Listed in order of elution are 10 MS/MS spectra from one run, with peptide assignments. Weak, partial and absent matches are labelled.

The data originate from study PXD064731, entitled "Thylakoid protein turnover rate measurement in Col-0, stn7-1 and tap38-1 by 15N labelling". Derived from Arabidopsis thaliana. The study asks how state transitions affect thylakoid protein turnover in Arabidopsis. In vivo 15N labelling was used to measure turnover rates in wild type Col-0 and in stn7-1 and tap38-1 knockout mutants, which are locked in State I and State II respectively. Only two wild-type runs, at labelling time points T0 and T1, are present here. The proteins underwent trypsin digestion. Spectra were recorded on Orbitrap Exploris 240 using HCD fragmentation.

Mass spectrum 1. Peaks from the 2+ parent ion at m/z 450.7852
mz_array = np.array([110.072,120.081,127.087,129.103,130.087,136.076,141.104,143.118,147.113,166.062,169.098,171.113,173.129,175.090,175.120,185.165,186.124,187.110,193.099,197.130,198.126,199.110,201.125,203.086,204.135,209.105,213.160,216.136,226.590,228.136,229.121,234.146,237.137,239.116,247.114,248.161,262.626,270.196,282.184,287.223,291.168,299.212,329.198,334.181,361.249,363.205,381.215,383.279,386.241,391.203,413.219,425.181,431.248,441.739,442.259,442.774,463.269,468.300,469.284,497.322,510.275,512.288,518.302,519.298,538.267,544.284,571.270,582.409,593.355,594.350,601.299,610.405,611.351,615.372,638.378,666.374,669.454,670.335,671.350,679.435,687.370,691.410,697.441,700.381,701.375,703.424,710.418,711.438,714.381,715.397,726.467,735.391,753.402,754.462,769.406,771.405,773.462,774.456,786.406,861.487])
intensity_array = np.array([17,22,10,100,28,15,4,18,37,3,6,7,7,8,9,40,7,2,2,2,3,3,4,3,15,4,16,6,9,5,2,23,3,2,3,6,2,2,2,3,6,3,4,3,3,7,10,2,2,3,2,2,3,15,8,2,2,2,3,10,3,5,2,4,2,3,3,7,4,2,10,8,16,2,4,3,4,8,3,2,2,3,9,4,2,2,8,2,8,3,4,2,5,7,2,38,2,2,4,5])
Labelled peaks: y1+ +K = 147.113, y2+ +G = 204.135, y3+ +S = 291.168, y5+ +NL = 518.302, b2+ +RL = 270.196, b3+ +I = 383.279, b4+ +N = 497.322, b5+ +L = 610.405, b6+ +S = 697.441, b7+ +G = 754.462, y1-H2O+ = 129.103, y1-NH3+ = 130.087, y2-H2O+ = 186.124, y2-NH3+ = 187.110, y4-H2O+ = 386.241, b6-H2O+ = 679.435, a5+ = 582.409, a7+ = 726.467
Proposed peptide: RLINLSGK
Certainty: 0.99
Chemical formula: C39H73N13O11 | Monoisotopic mass: 899.5553 Da | Mass error: +0.7 ppm | Organism: Arabidopsis thaliana

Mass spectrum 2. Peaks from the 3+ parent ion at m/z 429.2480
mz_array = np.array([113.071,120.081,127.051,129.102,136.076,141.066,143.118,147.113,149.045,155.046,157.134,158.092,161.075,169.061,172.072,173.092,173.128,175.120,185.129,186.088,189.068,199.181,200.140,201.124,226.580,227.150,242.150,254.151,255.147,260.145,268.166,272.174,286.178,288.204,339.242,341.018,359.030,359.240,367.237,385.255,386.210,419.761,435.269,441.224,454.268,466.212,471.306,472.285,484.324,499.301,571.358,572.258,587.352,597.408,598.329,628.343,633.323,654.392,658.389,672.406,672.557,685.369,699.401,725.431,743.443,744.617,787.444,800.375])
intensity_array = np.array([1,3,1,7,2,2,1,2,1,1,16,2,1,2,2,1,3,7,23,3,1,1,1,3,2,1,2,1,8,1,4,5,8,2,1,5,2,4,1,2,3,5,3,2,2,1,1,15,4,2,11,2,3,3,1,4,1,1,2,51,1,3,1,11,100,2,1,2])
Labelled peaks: no assignments
Proposed peptide: not identified

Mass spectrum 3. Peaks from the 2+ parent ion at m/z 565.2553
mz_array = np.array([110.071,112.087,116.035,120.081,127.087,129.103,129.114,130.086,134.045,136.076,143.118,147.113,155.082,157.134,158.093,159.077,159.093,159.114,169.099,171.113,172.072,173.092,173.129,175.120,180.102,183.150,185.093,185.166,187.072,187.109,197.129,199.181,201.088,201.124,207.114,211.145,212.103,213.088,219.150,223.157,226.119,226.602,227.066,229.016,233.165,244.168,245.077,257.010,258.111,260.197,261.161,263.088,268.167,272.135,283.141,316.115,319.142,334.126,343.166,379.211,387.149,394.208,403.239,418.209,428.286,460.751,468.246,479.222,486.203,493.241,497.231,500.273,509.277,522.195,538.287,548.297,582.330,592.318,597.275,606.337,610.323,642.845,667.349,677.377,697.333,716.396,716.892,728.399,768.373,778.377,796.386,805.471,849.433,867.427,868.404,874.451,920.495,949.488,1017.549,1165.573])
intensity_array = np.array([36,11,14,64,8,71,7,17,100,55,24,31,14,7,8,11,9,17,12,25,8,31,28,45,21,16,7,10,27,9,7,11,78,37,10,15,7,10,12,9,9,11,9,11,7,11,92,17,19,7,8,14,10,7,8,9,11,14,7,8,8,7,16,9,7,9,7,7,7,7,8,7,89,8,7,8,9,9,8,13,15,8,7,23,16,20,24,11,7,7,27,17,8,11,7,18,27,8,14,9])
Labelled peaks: y1+ +D = 134.045, y2+ +E = 263.088, y3+ +A = 334.126, b2+ +VA = 171.113, b4+ +GD = 343.166, b6+ +GP = 497.231, b7+ +L = 610.323, b8+ +G = 667.349, b9+ +E = 796.386, b10+ +A = 867.427, y1-H2O+ = 116.035, y2-H2O+ = 245.077, y3-H2O+ = 316.115, b6-H2O+ = 479.222, b7-H2O+ = 592.318, b9-H2O+ = 778.377, a2+ = 143.118, a7+ = 582.330, int(GEA) = 258.111, int(GPL) = 268.167, int(PLGEA) = 468.246
Proposed peptide: VAGDGPLGEAED
Certainty: 0.99
Chemical formula: C46H72N12O21 | Monoisotopic mass: 1128.4935 Da | Mass error: +2.3 ppm

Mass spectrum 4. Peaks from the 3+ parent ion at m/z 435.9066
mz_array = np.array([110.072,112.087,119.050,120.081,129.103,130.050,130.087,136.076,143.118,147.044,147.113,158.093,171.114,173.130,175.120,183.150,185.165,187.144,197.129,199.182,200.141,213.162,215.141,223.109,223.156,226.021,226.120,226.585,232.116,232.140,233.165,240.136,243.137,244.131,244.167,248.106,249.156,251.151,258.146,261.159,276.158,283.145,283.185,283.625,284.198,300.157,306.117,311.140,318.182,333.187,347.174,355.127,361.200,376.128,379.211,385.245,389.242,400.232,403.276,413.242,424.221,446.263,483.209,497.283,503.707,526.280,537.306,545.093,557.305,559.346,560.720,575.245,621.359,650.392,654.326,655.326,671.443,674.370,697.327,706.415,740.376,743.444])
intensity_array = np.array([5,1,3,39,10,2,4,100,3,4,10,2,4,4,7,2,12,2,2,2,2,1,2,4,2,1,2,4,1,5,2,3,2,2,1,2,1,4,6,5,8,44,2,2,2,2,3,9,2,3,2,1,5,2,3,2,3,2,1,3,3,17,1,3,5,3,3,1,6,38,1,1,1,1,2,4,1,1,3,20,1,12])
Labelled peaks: y1+ +K = 147.113, y2+ +N = 261.159, y3+ +Y = 424.221, y4+ +L = 537.306, y5+ +I = 650.392, b2+ +HI = 251.151, b3+ +Q = 379.211, b4+ +F = 526.280, b5+ +E = 655.326, y1-H2O+ = 129.103, y1-NH3+ = 130.087, y2-NH3+ = 244.131, b3-H2O+ = 361.200, a2+ = 223.156, imm H = 110.072, imm F = 120.081, imm Y = 136.076
Proposed peptide: HIQFEILYNK picked at isotope +1
Certainty: 0.95
Chemical formula: C62H93N15O16 | Monoisotopic mass: 1303.6925 Da

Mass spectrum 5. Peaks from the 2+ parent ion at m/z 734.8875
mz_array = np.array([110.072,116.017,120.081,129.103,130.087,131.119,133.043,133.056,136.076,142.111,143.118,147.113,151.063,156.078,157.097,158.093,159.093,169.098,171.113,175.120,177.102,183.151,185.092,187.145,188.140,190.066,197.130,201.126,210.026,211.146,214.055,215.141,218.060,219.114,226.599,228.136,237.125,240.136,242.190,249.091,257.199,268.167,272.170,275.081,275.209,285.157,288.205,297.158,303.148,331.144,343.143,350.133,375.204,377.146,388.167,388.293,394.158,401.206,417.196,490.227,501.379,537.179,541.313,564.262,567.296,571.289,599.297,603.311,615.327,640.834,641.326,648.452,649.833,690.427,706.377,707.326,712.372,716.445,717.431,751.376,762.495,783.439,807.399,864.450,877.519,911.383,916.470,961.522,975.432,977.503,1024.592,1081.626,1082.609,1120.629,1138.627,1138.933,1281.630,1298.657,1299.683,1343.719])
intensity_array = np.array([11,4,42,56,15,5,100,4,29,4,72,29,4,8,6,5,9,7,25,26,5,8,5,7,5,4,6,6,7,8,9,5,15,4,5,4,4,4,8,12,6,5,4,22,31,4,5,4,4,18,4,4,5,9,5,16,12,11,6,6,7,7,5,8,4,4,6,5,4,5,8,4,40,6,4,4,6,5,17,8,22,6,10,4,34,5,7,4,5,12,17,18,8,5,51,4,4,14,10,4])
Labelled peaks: y1+ +K = 147.113, y2+ +K = 275.209, y3+ +I = 388.293, y4+ +I = 501.379, y5+ +F = 648.452, y6+ +N = 762.495, y7+ +N[+0.9840] = 877.519, y8+ +F = 1024.592, y9++ +G = 541.313, y10+ +G = 1138.627, y11+ +C[+57.0215] = 1298.657, y11++ = 649.833, y12++ +L = 706.377, b2+ +GL = 171.113, b3+ +C[+57.0215] = 331.144, b4+ +G = 388.167, y1-H2O+ = 129.103, y1-NH3+ = 130.087, y2-H2O+ = 257.199, y11-NH3+ = 1281.630, y11-NH3++ = 641.326, a2+ = 143.118, a3+ = 303.148, int(C[+57.0215]GG) = 275.081, int(NFI) = 375.204, int(FN[+0.9840]N) = 377.146, imm F = 120.081, imm C(cam) = 133.043
Proposed peptide: GLC[+57.0215]GGFN[+0.9840]NFIIKK
Certainty: 0.98
Chemical formula: C67H105N17O18S | Monoisotopic mass: 1467.7544 Da | Mass error: +4.1 ppm

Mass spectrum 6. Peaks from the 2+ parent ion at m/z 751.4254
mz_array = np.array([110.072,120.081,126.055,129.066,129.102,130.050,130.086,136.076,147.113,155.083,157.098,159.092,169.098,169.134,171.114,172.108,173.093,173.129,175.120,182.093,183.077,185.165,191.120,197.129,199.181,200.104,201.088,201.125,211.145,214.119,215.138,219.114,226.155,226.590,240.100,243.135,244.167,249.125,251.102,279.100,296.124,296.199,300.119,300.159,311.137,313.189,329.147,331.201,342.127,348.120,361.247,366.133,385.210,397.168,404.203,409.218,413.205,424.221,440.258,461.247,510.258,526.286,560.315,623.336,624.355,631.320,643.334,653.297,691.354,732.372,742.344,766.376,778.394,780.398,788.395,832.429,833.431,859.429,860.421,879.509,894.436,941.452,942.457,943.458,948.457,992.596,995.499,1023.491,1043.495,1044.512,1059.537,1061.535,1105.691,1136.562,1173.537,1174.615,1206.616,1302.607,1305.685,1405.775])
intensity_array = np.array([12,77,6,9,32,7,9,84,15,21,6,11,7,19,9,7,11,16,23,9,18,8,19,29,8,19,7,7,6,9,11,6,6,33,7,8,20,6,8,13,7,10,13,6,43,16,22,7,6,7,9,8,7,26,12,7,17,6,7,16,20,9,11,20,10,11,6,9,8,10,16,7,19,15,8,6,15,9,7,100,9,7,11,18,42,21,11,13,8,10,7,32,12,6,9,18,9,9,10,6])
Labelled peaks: y1+ +R = 175.120, y8+ = 879.509, y8++ = 440.258, y9+ +L = 992.596, b4+ = 397.168, b5+ +I = 510.258, b6+ +L = 623.336
Proposed peptide: PPSDILPPNSLPVR
Certainty: 0.55
Runners-up: something else (0.45)

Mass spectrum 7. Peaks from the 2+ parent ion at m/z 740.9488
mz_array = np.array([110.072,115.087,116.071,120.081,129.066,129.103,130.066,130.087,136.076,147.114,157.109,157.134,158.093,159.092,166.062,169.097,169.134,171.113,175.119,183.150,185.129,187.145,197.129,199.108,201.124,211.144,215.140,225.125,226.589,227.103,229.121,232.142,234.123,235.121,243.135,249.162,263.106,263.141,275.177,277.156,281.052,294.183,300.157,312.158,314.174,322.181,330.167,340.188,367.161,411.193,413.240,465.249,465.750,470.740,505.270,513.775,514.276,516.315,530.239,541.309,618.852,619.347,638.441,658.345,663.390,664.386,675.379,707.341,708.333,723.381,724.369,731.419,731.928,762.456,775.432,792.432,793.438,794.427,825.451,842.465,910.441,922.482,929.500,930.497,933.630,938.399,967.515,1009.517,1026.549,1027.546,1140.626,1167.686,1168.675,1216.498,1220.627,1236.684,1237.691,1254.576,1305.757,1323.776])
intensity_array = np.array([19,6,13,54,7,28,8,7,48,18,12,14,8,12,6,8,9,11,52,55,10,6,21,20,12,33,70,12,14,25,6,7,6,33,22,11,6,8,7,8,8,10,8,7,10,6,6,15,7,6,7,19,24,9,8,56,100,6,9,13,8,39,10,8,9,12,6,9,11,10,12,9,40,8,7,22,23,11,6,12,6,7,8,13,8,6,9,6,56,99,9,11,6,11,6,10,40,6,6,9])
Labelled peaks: y1+ +R = 175.119, y7+ = 842.465, y10+ +LLV = 1167.686, y12+ +GV = 1323.776, b6+ = 638.441, b9+ +PVV = 933.630, b12+ +WGE = 1305.757, y1-H2O+ = 157.109, y1-NH3+ = 158.093, y4-NH3+ = 530.239, precursor-NH3++ = 731.928, imm W = 159.092
Proposed peptide: RGVLLVPVVWGER picked at isotope +1
Certainty: 0.35
Runners-up: something else (0.65)

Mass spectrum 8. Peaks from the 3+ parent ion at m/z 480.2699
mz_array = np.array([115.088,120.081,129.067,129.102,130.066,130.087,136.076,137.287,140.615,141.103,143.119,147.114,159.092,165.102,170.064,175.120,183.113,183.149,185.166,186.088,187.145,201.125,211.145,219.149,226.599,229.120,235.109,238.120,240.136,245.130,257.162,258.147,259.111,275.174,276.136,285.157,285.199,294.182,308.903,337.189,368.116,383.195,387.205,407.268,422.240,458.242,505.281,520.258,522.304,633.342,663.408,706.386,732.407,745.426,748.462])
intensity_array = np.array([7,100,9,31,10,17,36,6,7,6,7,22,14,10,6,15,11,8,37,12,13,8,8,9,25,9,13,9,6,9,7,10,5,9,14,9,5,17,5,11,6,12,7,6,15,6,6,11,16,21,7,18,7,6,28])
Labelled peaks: y1+ +K = 147.114, y2+ +Q = 275.174, y3+ +F = 422.240, y6+ +GQV = 706.386, b2+ +LP = 211.145, b4+ +FF = 505.281, b5+ +Q = 633.342, b6+ +V = 732.407, y1-H2O+ = 129.102, y1-NH3+ = 130.087, y2-H2O+ = 257.162, y2-NH3+ = 258.147, a2+ = 183.149, int(QVG) = 285.157, int(PFFQ) = 520.258, imm F = 120.081
Proposed peptide: LPFFQVGQVFQK picked at isotope +1
Certainty: 0.99
Chemical formula: C71H104N16O16 | Monoisotopic mass: 1436.7816 Da

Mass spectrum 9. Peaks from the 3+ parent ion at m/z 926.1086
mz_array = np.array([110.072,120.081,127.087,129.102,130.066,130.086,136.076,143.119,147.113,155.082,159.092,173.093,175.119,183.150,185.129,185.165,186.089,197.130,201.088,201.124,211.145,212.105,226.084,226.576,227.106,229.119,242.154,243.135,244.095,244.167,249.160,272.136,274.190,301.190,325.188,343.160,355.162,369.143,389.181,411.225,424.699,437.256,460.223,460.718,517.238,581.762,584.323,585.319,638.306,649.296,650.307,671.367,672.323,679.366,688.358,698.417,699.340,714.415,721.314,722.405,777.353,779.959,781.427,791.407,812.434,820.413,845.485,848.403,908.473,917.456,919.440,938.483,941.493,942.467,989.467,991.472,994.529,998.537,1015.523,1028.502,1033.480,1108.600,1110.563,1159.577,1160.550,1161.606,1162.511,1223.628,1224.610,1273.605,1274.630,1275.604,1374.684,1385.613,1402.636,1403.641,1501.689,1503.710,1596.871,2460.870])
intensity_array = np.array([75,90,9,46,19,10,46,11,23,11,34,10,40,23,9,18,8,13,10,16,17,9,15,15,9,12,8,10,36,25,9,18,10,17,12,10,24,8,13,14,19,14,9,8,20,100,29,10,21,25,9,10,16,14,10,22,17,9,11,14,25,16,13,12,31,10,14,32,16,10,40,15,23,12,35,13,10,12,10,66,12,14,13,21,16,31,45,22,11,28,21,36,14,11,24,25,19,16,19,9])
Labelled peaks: y1+ +R = 175.119, y2+ +V = 274.190, y3+ +Y = 437.256, y4+ +F = 584.323, y5+ +D = 699.340, y6+ +L = 812.434, y8+ +SE = 1028.502, y10+ +NM = 1273.605, y11+ +E = 1402.636, y12+ +V = 1501.689, b2+ +RN[+0.9840] = 272.136, b5+ +DYV = 649.296, b6+ +Q = 777.353, b6++ = 389.181, b7+ +A = 848.403, b7++ = 424.699, b8+ +A = 919.440, b8++ = 460.223, b9+ +N = 1033.480, b9++ = 517.238, b10+ +E = 1162.511, b10++ = 581.762, b11+ +L = 1275.604, b11++ = 638.306, b12+ +V = 1374.684, b13+ +E = 1503.710, y11-NH3+ = 1385.613, y17-H2O++ = 991.472, int(AN) = 186.089, int(VE-CO) = 201.124, int(NE-H2O) = 226.084, int(VE) = 229.119, int(EL) = 243.135, int(NE) = 244.095, int(VEN) = 343.160, imm F = 120.081, imm Y = 136.076, y11+ isotope = 1403.641
Proposed peptide: RN[+0.9840]DYVQAANELVENMSELDFYVR
Certainty: 0.90
Chemical formula: C120H182N32O42S | Monoisotopic mass: 2775.2810 Da | Mass error: +8.3 ppm

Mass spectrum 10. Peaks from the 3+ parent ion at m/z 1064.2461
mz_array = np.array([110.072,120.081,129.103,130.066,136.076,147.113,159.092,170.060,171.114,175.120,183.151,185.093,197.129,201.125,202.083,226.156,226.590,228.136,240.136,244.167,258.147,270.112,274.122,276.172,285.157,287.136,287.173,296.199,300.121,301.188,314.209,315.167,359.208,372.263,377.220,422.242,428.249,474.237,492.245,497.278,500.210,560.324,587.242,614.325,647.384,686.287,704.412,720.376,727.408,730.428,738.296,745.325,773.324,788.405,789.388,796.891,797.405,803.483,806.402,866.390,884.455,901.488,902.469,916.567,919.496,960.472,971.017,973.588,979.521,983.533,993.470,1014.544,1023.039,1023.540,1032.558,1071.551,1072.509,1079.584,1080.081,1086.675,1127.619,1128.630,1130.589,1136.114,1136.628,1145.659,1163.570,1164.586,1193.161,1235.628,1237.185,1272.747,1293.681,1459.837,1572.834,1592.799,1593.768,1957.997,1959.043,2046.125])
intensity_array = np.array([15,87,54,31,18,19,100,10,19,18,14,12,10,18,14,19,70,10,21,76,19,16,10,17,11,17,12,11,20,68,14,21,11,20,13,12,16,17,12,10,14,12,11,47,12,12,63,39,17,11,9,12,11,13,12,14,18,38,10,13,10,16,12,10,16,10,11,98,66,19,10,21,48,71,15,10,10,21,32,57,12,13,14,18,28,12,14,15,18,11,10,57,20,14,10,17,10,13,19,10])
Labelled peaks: y1+ +K = 147.113, y2+ +P = 244.167, y3+ +K = 372.263, y5+ +QF = 647.384, y6+ +G = 704.412, y7+ +V = 803.483, y8+ +L = 916.567, y9+ +G = 973.588, y10+ +L = 1086.675, y11+ +W = 1272.747, y17++ = 979.521, y18++ +S = 1023.039, y19++ +L = 1079.584, y20++ +L = 1136.114, b2+ +LG = 171.114, b3+ +S = 258.147, b5+ +FS = 492.245, b8+ +LNS = 806.402, b9+ +L = 919.496, b10+ +L = 1032.558, b11+ +L = 1145.659, y1-H2O+ = 129.103, y2-H2O+ = 226.156, y17-NH3++ = 971.017, y20-NH3++ = 1127.619, b3-H2O+ = 240.136, b5-H2O+ = 474.237, b8-H2O+ = 788.405, b8-NH3+ = 789.388, b9-H2O+ = 901.488, b9-NH3+ = 902.469, b11-NH3+ = 1128.630, int(SP) = 185.093, int(SL) = 201.125, int(NS) = 202.083, int(LN) = 228.136, int(FK) = 276.172, int(VGQ) = 285.157, int(SLL-H2O) = 296.199, int(SLL) = 314.209, int(SLN) = 315.167, int(LNSL) = 428.249, int(PSSNN) = 500.210, imm F = 120.081, imm W = 159.092, y18++ isotope = 1023.540, y19++ isotope = 1080.081
Proposed peptide: LGSFSLNSLLLSPSSNNWWLGLVGQFKPK picked at isotope +1
Certainty: 0.80
Runners-up: something else (0.20)